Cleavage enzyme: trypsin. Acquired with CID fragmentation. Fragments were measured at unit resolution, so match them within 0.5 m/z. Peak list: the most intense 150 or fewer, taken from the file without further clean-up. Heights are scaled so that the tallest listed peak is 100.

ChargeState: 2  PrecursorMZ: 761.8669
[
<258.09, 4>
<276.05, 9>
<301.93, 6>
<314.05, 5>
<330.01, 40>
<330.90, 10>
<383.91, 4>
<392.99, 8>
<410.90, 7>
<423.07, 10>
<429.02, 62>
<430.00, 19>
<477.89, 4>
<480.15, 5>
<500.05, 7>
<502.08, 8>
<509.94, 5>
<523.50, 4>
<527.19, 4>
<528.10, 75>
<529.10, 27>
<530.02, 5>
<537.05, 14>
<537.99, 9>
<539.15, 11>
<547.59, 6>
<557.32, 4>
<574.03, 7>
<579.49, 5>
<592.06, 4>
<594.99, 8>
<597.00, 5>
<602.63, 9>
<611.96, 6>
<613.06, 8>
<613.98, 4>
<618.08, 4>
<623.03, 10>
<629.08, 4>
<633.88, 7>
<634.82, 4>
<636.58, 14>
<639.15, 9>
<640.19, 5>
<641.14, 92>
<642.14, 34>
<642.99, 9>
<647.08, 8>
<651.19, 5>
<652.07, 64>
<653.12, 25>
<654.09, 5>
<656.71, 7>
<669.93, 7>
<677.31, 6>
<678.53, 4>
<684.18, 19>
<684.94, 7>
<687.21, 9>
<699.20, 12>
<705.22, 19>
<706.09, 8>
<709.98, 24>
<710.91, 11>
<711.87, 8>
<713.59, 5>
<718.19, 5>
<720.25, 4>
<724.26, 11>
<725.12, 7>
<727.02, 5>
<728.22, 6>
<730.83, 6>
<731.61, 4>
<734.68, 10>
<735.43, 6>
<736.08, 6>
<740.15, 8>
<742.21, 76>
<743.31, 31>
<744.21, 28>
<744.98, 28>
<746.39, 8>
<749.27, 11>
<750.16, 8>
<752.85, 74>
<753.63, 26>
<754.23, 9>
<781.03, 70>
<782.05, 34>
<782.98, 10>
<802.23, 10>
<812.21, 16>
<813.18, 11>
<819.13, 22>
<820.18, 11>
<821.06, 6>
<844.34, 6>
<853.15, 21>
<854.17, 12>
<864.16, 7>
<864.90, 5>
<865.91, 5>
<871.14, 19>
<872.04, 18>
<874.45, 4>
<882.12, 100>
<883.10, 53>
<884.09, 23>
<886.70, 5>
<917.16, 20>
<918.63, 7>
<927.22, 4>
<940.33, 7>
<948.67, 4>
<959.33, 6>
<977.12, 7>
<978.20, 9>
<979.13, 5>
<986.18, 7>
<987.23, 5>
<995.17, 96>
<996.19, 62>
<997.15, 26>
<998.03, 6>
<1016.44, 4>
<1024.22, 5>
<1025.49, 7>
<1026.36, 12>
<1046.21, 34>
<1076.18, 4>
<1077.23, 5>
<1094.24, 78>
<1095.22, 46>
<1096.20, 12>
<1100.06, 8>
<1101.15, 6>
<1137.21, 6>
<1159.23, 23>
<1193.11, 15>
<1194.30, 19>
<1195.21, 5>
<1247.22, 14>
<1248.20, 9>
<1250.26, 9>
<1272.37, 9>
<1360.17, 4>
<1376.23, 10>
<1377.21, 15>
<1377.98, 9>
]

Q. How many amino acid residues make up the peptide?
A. It has 13 residues.

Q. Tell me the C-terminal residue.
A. K, that is, lysine.

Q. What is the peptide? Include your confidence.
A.
  DDVVVLTEDNFEK (confidence 99%)

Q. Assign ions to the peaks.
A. 276.05 y2 | 301.93 a3 | 330.01 b3 | 410.90 b4-H2O | 423.07 y3 | 429.02 b4 | 430.00 b4 isotope | 500.05 a5 | 528.10 b5 | 529.10 b5 isotope | 537.05 y4 | 547.59 y9^2 | 641.14 b6 | 642.14 b6 isotope | 652.07 y5 | 653.12 y5 isotope | 724.26 b7-H2O | 742.21 b7 | 743.31 b7 isotope | 752.85 parent-H2O^2 | 781.03 y6 | 782.05 y6 isotope | 853.15 b8-H2O | 854.17 b8-H2O isotope | 864.16 y7-H2O | 871.14 b8 | 882.12 y7 | 883.10 y7 isotope | 978.20 y8-NH3 | 979.13 y8-NH3 isotope | 986.18 b9 | 987.23 b9 isotope | 995.17 y8 | 996.19 y8 isotope | 1094.24 y9 | 1095.22 y9 isotope

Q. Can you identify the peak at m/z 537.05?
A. What appears at m/z 537.05 is y4, namely the last 4 residues (NFEK), charge 1+.

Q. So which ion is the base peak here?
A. The peak at m/z 882.12 is the ion y7, which here means the last 7 residues (TEDNFEK), charge 1+.

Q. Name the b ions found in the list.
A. b3, b4, b5, b6, b7, b8 and b9.

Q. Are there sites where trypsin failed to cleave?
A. Zero.